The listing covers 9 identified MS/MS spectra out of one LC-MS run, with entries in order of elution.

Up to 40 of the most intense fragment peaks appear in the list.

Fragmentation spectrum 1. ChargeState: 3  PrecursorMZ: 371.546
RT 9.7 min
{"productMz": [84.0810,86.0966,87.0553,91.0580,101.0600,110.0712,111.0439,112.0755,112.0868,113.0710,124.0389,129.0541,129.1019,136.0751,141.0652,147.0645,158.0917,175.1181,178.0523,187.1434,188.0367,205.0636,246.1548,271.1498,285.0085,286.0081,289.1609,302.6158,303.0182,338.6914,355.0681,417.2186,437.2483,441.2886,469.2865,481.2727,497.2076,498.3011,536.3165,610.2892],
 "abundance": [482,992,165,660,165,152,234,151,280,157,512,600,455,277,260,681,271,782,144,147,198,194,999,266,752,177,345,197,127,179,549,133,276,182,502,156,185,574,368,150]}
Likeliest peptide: NRVVLNQGGR
P(correct): 99%
Alternative assignments: nothing close
Calculated monoisotopic mass: 1111.6210 Da
Matched intensity: 28%
Taxon: Nitrospira moscoviensis
Measured neutral mass: 1111.616 Da
Fragment annotation: 86.0966 -> Imm-L/I, 87.0553 -> a1, 112.0868 -> Imm-R-NH3, 158.0917 -> y1-NH3, 175.1181 -> y1, 271.1498 -> b2, 289.1609 -> y3, 417.2186 -> y4, 441.2886 -> a4, 469.2865 -> b4

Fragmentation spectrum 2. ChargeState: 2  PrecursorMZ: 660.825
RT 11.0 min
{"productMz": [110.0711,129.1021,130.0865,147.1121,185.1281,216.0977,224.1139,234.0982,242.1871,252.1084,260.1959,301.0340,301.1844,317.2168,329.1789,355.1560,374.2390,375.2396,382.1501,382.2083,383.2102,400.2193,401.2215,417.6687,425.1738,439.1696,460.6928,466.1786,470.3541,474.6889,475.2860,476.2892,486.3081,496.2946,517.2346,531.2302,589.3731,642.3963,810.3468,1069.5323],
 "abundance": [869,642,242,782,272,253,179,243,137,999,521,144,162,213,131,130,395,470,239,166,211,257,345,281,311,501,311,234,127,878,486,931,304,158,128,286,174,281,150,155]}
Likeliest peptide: GGHMQNDHALLK
P(correct): 90%
Alternative assignments: nothing close
Calculated monoisotopic mass: 1319.6405 Da
Matched intensity: 51%
Taxon: Nitrospira moscoviensis
Measured neutral mass: 1319.635 Da
Fragment annotation: 110.0711 -> Imm-H, 129.1021 -> y1-H2O, 130.0865 -> y1-NH3, 147.1121 -> y1, 185.1281 -> int(AL), 224.1139 -> a3, 234.0982 -> b3-H2O, 242.1871 -> y2-H2O, 252.1084 -> b3, 260.1959 -> y2, 439.1696 -> b8^2, 466.1786 -> b9-NH3^2, 474.6889 -> b9^2, 531.2302 -> b10^2, 1069.5323 -> y9

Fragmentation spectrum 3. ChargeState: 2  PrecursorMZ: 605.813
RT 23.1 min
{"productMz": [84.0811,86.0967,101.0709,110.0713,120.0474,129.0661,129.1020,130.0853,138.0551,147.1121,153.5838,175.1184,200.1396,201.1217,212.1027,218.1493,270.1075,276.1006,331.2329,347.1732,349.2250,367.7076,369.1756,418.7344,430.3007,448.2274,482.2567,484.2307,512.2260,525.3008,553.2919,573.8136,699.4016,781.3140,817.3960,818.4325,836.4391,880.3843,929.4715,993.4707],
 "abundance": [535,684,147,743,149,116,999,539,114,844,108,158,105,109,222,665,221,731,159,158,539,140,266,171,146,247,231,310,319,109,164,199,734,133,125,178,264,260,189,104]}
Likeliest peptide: GAM[Oxidation]VHPGDVLAK
P(correct): 99%
Alternative assignments: nothing close
Calculated monoisotopic mass: 1209.6176 Da
Matched intensity: 79%
Taxon: Nitrospira moscoviensis
Measured neutral mass: 1209.611 Da
Fragment annotation: 84.0811 -> Imm-K-NH3, 86.0967 -> Imm-L/I, 101.0709 -> a2, 110.0713 -> Imm-H, 129.0661 -> b2, 129.1020 -> y1-H2O, 130.0853 -> y1-NH3, 147.1121 -> y1, 200.1396 -> y2-H2O, 201.1217 -> y2-NH3, 212.1027 -> b3-CH4SO, 218.1493 -> y2, 270.1075 -> int(PGD), 276.1006 -> b3, 331.2329 -> y3, 369.1756 -> int(PGDV), 418.7344 -> y8^2, 430.3007 -> y4, 448.2274 -> b5-CH4SO, 482.2567 -> int(PGDVL), 484.2307 -> a5, 512.2260 -> b5, 553.2919 -> int(PGDVLA), 573.8136 -> precursor-CH4SO^2, 699.4016 -> y7, 993.4707 -> b10

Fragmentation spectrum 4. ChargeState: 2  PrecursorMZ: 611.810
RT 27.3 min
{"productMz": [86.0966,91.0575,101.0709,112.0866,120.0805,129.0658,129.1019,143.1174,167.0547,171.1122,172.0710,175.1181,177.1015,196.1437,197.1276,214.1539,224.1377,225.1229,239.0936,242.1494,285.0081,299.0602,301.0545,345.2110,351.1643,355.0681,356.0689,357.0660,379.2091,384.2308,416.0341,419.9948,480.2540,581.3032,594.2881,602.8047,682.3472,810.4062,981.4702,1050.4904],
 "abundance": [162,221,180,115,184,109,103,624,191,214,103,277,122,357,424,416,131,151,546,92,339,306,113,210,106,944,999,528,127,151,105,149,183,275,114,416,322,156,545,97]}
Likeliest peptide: QLGNQTTTGFR
P(correct): 99%
Alternative assignments: nothing close
Calculated monoisotopic mass: 1221.6102 Da
Matched intensity: 34%
Taxon: Nitrospira moscoviensis
Measured neutral mass: 1221.605 Da
Fragment annotation: 86.0966 -> Imm-L/I, 101.0709 -> a1, 112.0866 -> Imm-R-NH3, 120.0805 -> Imm-F, 175.1181 -> y1, 214.1539 -> a2, 224.1377 -> b2-H2O, 225.1229 -> b2-NH3, 242.1494 -> b2, 379.2091 -> y3, 480.2540 -> y4, 581.3032 -> y5, 602.8047 -> precursor-H2O^2, 682.3472 -> y6, 810.4062 -> y7, 981.4702 -> y9

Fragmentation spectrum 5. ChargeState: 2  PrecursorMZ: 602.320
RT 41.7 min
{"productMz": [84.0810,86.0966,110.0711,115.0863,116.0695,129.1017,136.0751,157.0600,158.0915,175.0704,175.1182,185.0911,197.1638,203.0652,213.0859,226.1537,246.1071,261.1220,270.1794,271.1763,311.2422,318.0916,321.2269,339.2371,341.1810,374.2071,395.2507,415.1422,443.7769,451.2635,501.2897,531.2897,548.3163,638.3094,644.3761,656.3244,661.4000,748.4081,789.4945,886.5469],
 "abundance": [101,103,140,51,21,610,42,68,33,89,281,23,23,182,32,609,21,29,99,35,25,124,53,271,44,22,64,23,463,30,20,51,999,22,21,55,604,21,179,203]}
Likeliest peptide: SDDPKLPYLR
P(correct): 99%
Alternative assignments: nothing close
Calculated monoisotopic mass: 1202.6295 Da
Matched intensity: 81%
Taxon: Nitrospira moscoviensis
Measured neutral mass: 1202.625 Da
Fragment annotation: 84.0810 -> Imm-K-NH3, 86.0966 -> Imm-L/I, 136.0751 -> Imm-Y, 158.0915 -> y1-NH3, 175.0704 -> a2, 175.1182 -> y1, 185.0911 -> int(DP-CO), 203.0652 -> b2, 213.0859 -> int(DP), 226.1537 -> int(PK), 261.1220 -> int(PY), 271.1763 -> y2-NH3, 318.0916 -> b3, 339.2371 -> int(PKL), 341.1810 -> int(DPK), 374.2071 -> int(LPY), 395.2507 -> y6^2, 415.1422 -> b4, 443.7769 -> y7^2, 451.2635 -> y3, 501.2897 -> y8^2, 531.2897 -> y4-NH3, 548.3163 -> y4, 638.3094 -> b6-H2O, 644.3761 -> y5-NH3, 656.3244 -> b6, 661.4000 -> y5, 789.4945 -> y6, 886.5469 -> y7

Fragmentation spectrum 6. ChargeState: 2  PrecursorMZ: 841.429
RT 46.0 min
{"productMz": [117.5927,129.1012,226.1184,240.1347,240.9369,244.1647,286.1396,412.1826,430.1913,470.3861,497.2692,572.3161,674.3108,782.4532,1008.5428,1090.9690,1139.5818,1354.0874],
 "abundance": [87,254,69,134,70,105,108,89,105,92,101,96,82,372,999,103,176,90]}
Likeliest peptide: EKGDLMPEPLAPSAAR
P(correct): 90%
Alternative assignments: nothing close
Calculated monoisotopic mass: 1680.8505 Da
Matched intensity: 69%
Taxon: Nitrospira moscoviensis
Measured neutral mass: 1680.843 Da
Fragment annotation: 240.1347 -> b2-H2O, 286.1396 -> int(GDL), 412.1826 -> b4-H2O, 430.1913 -> b4, 572.3161 -> y6, 674.3108 -> b6, 782.4532 -> y8, 1008.5428 -> y10, 1139.5818 -> y11

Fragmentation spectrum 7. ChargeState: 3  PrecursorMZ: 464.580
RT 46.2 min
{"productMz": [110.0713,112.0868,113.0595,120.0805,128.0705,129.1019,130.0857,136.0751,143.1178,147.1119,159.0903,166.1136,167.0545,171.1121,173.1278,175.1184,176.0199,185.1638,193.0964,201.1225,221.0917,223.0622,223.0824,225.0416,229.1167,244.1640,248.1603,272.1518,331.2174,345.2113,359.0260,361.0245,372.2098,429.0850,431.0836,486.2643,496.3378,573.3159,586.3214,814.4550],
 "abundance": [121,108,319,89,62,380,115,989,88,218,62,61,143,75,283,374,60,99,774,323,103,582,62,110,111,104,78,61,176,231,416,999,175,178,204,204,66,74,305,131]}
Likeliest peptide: GYSIVESLPDRR
P(correct): 99%
Alternative assignments: nothing close
Calculated monoisotopic mass: 1390.7205 Da
Matched intensity: 37%
Taxon: Nitrospira moscoviensis
Measured neutral mass: 1390.718 Da
Fragment annotation: 112.0868 -> Imm-R-NH3, 136.0751 -> Imm-Y, 166.1136 -> y2^2, 175.1184 -> y1, 193.0964 -> a2, 221.0917 -> b2, 272.1518 -> y4^2, 331.2174 -> y2, 372.2098 -> y6^2, 486.2643 -> y8^2, 586.3214 -> y10^2

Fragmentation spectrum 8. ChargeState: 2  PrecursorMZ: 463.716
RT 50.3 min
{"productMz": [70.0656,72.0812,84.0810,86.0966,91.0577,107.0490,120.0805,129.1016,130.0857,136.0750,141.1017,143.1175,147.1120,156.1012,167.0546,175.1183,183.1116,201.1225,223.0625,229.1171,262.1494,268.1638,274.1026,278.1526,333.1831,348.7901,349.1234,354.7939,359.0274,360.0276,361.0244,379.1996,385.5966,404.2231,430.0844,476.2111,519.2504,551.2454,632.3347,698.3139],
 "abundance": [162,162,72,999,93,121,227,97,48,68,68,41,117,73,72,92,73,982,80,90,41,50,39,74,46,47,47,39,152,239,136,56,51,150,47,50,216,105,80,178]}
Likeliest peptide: DIFGDTMK
P(correct): 99%
Alternative assignments: nothing close
Calculated monoisotopic mass: 925.4215 Da
Matched intensity: 56%
Taxon: Nitrospira moscoviensis
Measured neutral mass: 925.417 Da
Fragment annotation: 84.0810 -> Imm-K-NH3, 86.0966 -> Imm-L/I, 120.0805 -> Imm-F, 129.1016 -> y1-H2O, 130.0857 -> y1-NH3, 147.1120 -> y1, 201.1225 -> a2, 229.1171 -> b2, 274.1026 -> int(GDT), 278.1526 -> y2, 379.1996 -> y3, 476.2111 -> y4-H2O, 551.2454 -> y5, 698.3139 -> y6

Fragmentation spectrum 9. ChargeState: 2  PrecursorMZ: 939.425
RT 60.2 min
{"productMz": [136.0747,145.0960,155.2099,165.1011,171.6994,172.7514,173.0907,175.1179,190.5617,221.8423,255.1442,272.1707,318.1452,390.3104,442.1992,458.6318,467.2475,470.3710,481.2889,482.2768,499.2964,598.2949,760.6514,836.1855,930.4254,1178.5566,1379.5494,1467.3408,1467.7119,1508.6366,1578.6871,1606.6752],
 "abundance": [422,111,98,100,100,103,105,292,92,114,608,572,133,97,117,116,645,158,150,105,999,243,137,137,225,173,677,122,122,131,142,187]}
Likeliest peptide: ATYSMEFDRYDQVPR
P(correct): 90%
Alternative assignments: nothing close
Calculated monoisotopic mass: 1876.8414 Da
Matched intensity: 75%
Taxon: Nitrospira moscoviensis
Measured neutral mass: 1876.835 Da
Fragment annotation: 136.0747 -> Imm-Y, 145.0960 -> a2, 173.0907 -> b2, 175.1179 -> y1, 255.1442 -> y2-NH3, 272.1707 -> y2, 318.1452 -> b3-H2O, 467.2475 -> y7^2, 481.2889 -> y4-H2O, 499.2964 -> y4, 598.2949 -> y9^2, 930.4254 -> precursor-H2O^2, 1178.5566 -> y9-NH3, 1379.5494 -> b11, 1578.6871 -> a13, 1606.6752 -> b13

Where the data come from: Sample from Nitrospira moscoviensis. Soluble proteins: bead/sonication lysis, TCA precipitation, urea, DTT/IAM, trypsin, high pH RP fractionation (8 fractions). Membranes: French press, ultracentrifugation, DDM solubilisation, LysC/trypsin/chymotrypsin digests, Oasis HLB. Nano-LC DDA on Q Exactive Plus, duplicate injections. Experimental condition: run type: fraction series; strain: M-1; genome: NZ_CP011801.1; material: cells; medium: NOB mineral salts medium with nitrite; setting: membrane bioreactor, steady state; extract: soluble protein fraction, high pH reversed-phase fractionated; fraction: high pH fraction 3. The proteins were cleaved with trypsin.